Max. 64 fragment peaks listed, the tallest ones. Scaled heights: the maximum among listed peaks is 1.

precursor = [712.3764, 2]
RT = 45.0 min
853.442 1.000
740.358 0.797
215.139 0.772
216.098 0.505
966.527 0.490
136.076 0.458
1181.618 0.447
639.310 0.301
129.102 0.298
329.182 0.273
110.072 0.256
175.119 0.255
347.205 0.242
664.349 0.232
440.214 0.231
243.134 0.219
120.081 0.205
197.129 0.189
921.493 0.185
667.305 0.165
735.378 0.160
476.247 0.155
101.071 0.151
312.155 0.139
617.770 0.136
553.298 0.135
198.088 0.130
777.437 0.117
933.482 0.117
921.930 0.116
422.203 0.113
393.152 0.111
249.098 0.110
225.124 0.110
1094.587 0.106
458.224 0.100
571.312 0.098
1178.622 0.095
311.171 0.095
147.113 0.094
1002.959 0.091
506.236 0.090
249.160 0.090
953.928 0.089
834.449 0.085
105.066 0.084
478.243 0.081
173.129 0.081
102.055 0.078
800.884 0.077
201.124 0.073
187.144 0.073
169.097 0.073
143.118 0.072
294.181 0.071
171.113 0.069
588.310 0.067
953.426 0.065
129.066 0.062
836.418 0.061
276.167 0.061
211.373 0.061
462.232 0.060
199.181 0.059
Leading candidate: EISQLLTYEATR
Match probability: 0.99
Next best: none
Elemental formula: C62H102N16O22 | Monoisotopic mass: 1422.7355 Da | Error: +2.0 ppm | Intensity explained: 65% | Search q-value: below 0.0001 | Observed mass: 1422.738 Da | Residues whose order the peaks leave open: E1-I2
Explained peaks: y1 175.12 | y2 276.17 | y3 347.21 | y4 476.25 | y5 639.31 | y6 740.36 | y7 853.44 | y8 966.53 | y9 1094.59 | y10 1181.62 | b2 243.13 | b4 458.22 | b5 571.31 | y7-NH3 836.42 | b2-H2O 225.12 | b3-H2O 312.16 | b4-H2O 440.21 | b5-H2O 553.30 | a1 102.06 | a2 215.14 | internal IS-CO 173.13 | internal SQ-H2O 198.09 | internal IS 201.12 | internal SQ 216.10 | internal ISQ-H2O 311.17 | internal ISQ 329.18 | Q immonium 101.07 | Y immonium 136.08

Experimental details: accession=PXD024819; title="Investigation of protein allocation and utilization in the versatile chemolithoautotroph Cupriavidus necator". The analysed material came from Cupriavidus necator H16. The sample: strain: H16 (DSM 428); genome: GCA_000009285.2; material: whole cells; setting: chemostat steady state; medium: minimal medium, ammonium limitation (fructose carbon source); dilution rate: 0.20 per hour. The enzyme used for digestion was trypsin. Mass spectrometer: Q Exactive HF. Fragmentation method: HCD.